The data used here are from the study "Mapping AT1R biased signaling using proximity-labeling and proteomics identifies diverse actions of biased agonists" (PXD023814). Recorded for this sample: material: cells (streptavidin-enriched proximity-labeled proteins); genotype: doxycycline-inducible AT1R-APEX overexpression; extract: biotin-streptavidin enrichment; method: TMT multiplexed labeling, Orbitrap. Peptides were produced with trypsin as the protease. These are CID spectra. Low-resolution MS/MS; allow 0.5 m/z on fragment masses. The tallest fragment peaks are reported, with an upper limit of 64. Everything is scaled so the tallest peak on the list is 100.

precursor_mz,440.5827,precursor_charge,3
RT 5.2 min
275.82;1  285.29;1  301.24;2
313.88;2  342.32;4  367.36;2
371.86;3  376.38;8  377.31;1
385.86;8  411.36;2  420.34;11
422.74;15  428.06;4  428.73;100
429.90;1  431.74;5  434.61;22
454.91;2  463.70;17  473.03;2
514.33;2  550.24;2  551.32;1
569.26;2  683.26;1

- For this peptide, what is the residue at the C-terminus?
  Lysine, written K.

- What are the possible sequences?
  [TMT6plex]-NPQGGSSSK[TMT6plex] (almost certain, 99%)

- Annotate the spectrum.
  - 342.32: b5(2+)
- 385.86: b6(2+)
- 420.34: b7-H2O(2+)
- 428.73: b7(2+)
- 434.61: precursor-H2O(3+)
- 463.70: b8-H2O(2+)
- 550.24: y3
- 551.32: y3 13C
- 569.26: b3

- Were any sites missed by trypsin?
  Zero missed sites.

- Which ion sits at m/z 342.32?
  m/z 342.32 = b5(2+); the first 5 residues (NPQGG), charge 2+.

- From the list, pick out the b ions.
  b3, b5, b6 and b7.

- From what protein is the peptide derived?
  Insulin receptor substrate 4 (IRS4, O14654), residues 795 to 803.